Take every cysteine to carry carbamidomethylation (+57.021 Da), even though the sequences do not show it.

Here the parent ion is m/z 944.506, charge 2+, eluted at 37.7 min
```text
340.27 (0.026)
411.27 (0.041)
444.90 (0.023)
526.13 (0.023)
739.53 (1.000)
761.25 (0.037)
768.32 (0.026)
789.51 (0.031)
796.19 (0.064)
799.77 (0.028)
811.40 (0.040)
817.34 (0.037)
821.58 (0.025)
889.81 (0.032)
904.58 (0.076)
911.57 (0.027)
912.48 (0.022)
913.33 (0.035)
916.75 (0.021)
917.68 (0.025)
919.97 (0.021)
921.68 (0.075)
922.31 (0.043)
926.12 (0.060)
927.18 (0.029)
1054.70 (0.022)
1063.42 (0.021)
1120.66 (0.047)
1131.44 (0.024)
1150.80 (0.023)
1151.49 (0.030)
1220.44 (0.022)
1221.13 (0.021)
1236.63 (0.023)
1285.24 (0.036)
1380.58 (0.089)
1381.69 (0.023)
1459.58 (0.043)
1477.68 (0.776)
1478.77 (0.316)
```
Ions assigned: 904.58 y_8, 1120.66 y_10 +TD, 1380.58 y_12 +PY, 1477.68 y_13 +P, 739.53 y_13(2+), 796.19 y_14(2+) +L, 411.27 b_4, 768.32 b_7 +PPY, 1381.69 y_12 M+1, 1478.77 y_13 M+1
Peptide matches:
#1 APELPPYTDELLLTTSK (90%)
Modified residues: none
Elemental formula: C86H138N18O29
Matched intensity: 73%
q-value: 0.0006
Source protein: Aminopeptidase, putative (Tb10.61.1870, Q387N9)
Species: Trypanosoma brucei
Residues whose order the peaks leave open: A1-E3, P6-Y7, T8-D9, E10-K17

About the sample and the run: Sample origin: Trypanosoma brucei. Sample conditions: material: cell lysate; treatment: affinity pull-down with TbUMSBP2 bait; extract: high-salt eluate, SDS-PAGE gel band, tryptic digest. The enzyme used for digestion was trypsin. Run on LTQ Orbitrap, fragmented with CID. Expect fragment mass errors of up to 0.5 m/z.